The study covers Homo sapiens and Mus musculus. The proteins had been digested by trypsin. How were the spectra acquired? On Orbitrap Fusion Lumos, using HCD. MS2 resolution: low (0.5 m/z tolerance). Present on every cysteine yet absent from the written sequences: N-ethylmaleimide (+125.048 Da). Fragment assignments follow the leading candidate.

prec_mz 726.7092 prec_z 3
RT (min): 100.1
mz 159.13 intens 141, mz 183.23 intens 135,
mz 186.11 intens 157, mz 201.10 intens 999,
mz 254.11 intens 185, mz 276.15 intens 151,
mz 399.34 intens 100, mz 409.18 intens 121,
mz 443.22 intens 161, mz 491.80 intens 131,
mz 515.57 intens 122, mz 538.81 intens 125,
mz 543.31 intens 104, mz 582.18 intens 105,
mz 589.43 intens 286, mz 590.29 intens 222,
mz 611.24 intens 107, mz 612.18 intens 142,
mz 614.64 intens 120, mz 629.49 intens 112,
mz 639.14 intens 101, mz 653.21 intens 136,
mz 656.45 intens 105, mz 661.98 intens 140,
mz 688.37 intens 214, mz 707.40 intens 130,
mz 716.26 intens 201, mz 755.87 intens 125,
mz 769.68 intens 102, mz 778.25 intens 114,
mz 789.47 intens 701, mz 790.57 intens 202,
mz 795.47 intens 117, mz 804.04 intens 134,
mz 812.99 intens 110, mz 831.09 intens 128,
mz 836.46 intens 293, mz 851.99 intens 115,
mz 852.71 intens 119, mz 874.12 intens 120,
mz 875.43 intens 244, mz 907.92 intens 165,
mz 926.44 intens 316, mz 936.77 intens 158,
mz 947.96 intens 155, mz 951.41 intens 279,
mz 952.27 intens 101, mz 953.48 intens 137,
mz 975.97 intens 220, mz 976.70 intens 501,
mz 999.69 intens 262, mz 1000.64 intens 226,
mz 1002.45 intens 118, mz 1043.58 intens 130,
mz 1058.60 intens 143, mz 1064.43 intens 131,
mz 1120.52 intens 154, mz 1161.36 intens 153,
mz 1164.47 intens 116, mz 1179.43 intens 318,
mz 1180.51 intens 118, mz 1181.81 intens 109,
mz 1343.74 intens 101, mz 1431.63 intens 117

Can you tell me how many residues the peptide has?
Residues: 18.

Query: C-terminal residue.
K, that is, lysine.

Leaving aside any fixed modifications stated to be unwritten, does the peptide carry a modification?
No modification to report.

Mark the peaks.
276.15 y2 +EK; 589.43 y5 +SLI; 688.37 y6 +V; 789.47 y7 +T; 999.69 y9 +PL; 975.97 y16++; 836.46 b7; 1064.43 b8 +C; 1179.43 b9 +D; 639.14 b10++ +P; 795.47 b13++ +LTV; 201.10 a2; 790.57 y7 13C; 1180.51 b9 13C

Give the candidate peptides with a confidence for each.
DITQQHLCDPLTVSLIEK
Chance of being right: 0.99
Runners-up: -

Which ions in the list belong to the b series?
b7, b8, b9, b10 and b13.

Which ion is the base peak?
The peak at m/z 201.10 is a2: the first 2 residues (DI), charge 1+, minus CO.